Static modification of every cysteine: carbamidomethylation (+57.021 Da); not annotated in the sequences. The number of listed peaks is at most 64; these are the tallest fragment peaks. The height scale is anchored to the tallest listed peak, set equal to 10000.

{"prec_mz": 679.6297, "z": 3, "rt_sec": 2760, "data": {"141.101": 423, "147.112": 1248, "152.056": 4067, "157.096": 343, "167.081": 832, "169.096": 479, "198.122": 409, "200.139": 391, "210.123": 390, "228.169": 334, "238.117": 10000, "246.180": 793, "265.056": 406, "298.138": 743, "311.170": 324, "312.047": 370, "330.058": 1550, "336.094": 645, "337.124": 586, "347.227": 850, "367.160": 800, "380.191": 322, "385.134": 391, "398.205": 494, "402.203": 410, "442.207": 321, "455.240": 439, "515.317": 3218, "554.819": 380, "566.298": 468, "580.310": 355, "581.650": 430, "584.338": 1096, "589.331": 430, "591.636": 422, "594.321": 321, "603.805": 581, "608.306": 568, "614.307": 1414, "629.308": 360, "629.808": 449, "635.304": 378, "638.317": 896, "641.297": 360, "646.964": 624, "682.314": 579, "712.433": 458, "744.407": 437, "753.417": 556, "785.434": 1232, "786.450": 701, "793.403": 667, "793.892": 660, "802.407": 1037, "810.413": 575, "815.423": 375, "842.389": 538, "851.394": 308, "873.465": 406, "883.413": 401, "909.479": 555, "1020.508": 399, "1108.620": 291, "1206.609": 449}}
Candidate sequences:
- S(ph)PAEAKS(ph)PAEVKS(ph)PATVK	0.95
PTMs: phosphorylation on S1, phosphorylation on S7 and phosphorylation on S13 | Elemental formula: C78H136N21O36P3 | Precursor error: +0.1 ppm | Intensity explained: 59% | Bonds covered: 10 of 17 | Protein's organism: Rattus norvegicus
What each peak is: 238.117 b3-H3PO4; 515.317 y5; 147.112 y1; 584.338 y6-H3PO4; 802.407 y15-H3PO4++; 638.317 y12-H3PO4++; 347.227 y3; 167.081 b2-H3PO4; 367.160 b4-H3PO4; 246.180 y2; 298.138 int PAE; 336.094 b3; 646.964 precursor-H3PO4+++; 603.805 y11++; 682.314 y6; 810.413 y7; 909.479 y8; 842.389 y15-H2O++; 169.096 int PA; 712.433 y7-H3PO4; 1206.609 y11; 455.240 y8++; 141.101 int PA-CO; 265.056 b2; 1020.508 y9-H2O; 200.139 int AK; 554.819 y11-H3PO4++; 228.169 y2-H2O; 851.394 y15++; 1108.620 y11-H3PO4

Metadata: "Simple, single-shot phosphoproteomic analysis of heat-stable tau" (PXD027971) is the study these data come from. Species listed for the study: Macaca mulatta and Rattus norvegicus. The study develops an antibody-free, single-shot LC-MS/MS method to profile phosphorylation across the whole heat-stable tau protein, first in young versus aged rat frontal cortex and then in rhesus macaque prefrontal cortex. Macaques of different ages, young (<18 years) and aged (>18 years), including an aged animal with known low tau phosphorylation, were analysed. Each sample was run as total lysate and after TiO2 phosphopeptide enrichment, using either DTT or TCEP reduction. Enzyme: trypsin. MS/MS acquired on Q Exactive.